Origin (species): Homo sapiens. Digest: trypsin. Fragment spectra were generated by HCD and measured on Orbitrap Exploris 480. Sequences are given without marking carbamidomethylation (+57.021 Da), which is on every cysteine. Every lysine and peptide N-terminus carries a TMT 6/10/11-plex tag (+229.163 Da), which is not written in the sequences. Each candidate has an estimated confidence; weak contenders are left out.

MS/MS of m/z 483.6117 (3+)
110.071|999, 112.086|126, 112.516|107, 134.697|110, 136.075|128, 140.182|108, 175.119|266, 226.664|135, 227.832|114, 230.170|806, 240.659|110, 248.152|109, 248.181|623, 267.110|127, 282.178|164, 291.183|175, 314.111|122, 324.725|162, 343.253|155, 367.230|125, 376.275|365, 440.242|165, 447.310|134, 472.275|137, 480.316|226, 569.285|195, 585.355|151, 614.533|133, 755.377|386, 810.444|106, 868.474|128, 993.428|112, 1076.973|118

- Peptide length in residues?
  Its length is 10 residues.

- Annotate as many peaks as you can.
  {"imm H": 110.07, "imm R-NH3": 112.09, "y1": 175.12, "cleaved tag": 230.17, "b2++": 240.66, "internal EH": 267.11, "b3-H2O++": 282.18, "b3++": 291.18, "b1": 343.25, "y3": 440.24, "b2": 480.32, "y4": 569.29, "y6": 755.38, "y7": 868.47}

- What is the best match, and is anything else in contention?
  LHTLSVEHQR
Reliability: 0.99

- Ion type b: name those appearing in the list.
  b1, b2 and b3.

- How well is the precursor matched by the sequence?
  The computed m/z is 483.6106; the error is therefore +2.4 ppm.

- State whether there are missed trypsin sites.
  None.